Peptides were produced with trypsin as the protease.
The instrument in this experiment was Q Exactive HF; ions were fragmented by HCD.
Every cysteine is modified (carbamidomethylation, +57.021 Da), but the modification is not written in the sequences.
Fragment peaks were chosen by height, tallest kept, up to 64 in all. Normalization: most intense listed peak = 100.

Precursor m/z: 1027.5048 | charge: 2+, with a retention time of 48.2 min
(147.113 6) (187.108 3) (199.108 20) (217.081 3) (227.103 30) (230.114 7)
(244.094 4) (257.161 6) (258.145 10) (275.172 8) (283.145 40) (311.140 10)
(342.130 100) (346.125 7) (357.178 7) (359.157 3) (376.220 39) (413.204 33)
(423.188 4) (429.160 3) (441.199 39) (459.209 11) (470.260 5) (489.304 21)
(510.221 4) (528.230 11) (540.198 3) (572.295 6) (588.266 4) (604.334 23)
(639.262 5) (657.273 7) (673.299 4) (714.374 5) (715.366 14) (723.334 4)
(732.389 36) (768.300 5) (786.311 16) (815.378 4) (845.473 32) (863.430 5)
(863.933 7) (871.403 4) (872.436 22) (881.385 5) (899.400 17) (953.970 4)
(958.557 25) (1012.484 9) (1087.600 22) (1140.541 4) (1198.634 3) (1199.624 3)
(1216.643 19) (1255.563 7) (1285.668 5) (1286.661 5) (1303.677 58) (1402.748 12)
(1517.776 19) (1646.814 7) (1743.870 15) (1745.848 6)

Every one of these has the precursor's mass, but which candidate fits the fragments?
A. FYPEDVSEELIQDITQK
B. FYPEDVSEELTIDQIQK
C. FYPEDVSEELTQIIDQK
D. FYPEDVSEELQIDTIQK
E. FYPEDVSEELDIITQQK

A; FYPEDVSEELIQDITQK.

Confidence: near certain
Peaks accounted for: 147.113 y1, 187.108 int. VS, 199.108 int. PE-28, 217.081 int. SE, 227.103 int. PE, 230.114 int. TQ, 244.094 int. QD, 257.161 y2-18, 258.145 y2-17, 275.172 y2, 283.145 a2, 311.140 b2, 342.130 int. PED, 346.125 int. SEE, 357.178 int. IQD, 376.220 y3, 441.199 int. PEDV, 459.209 int. SEEL, 470.260 int. LIQD, 489.304 y4, 528.230 int. PEDVS, 604.334 y5, 657.273 int. PEDVSE, 714.374 y6-18, 715.366 y6-17, 732.389 y6, 845.473 y7, 863.430 y15-18(2+), 863.933 y15-18(2+) isotope, 872.436 y15(2+), 953.970 y16(2+), 958.557 y8, 1087.600 y9, 1198.634 y10-18, 1199.624 y10-17, 1216.643 y10, 1285.668 y11-18, 1286.661 y11-17, 1303.677 y11, 1402.748 y12, 1517.776 y13, 1646.814 y14, 1743.870 y15